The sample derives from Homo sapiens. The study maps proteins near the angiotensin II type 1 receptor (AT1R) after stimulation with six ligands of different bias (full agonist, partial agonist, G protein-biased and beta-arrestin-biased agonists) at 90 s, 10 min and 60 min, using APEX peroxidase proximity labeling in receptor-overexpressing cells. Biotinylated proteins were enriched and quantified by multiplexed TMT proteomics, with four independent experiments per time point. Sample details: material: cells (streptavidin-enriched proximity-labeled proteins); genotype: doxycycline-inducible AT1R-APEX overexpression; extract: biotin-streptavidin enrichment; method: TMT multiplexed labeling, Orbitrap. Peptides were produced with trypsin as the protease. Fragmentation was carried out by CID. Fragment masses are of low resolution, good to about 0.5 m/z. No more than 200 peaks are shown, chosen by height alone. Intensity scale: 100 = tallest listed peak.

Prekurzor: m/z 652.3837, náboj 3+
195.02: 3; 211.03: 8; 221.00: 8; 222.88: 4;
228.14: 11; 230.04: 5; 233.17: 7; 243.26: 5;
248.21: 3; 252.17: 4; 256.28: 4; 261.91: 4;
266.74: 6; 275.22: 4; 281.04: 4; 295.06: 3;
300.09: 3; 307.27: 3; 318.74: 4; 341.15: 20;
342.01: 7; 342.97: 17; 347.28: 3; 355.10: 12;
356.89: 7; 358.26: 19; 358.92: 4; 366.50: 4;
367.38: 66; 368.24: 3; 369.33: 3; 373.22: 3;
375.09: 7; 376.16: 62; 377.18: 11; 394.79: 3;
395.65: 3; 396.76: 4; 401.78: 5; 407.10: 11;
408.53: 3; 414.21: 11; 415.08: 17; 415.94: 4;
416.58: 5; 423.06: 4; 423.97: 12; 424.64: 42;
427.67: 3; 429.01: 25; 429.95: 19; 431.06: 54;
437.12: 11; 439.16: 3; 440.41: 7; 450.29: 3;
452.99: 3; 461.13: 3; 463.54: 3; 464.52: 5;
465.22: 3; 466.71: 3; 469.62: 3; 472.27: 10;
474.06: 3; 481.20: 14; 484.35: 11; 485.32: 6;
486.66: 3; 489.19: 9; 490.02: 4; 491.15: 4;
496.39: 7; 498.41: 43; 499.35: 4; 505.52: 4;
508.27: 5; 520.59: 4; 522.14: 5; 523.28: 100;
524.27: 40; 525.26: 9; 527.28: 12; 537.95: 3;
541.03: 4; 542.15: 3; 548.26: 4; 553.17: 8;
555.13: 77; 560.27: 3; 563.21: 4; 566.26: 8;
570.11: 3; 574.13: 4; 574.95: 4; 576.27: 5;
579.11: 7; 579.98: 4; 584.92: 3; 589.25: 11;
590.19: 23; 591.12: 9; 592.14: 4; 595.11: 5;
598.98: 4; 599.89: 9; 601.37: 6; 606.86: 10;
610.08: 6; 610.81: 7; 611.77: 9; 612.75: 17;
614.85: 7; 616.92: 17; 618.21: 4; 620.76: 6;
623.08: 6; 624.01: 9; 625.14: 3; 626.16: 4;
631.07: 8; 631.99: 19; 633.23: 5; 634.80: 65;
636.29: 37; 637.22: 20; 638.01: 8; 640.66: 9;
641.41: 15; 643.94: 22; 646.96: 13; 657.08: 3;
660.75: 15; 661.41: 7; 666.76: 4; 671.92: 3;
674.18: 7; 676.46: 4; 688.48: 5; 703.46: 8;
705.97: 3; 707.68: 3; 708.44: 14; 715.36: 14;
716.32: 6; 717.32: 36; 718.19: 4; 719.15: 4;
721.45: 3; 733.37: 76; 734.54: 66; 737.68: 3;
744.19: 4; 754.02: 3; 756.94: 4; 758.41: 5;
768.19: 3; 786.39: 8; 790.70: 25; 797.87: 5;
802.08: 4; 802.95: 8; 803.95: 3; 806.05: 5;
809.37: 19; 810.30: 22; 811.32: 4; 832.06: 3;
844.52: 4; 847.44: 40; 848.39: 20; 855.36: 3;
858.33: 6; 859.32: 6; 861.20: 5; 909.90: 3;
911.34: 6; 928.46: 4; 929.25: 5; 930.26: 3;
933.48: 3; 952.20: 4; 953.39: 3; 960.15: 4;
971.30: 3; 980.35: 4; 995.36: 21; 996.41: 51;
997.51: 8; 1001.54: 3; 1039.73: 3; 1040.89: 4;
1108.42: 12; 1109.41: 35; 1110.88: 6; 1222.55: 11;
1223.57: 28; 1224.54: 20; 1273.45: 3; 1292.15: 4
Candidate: [TMT6plex]-VFFWWLNPLFK[TMT6plex] 99%
Calculated mass: 1954.1275 Da
Matched intensity: 36%
Precursor neutral mass: 1954.129 Da
Order not shown by the fragments: V1-W4
Interpreted peaks:
523.28,y2
555.13,b6^2
733.37,y4
367.38,y4^2
376.16,y1
498.41,b5^2
424.64,y5^2
524.27,y2 iso1
847.44,y5
636.29,y3
717.32,b9^2
995.36,b5
637.22,y3 iso1
848.39,y5 iso1
809.37,b4
660.75,b8^2
481.20,y6^2
715.36,y4-18
1108.42,b6
377.18,y1 iso1
1222.55,b7
489.19,b5-18^2
611.77,b7^2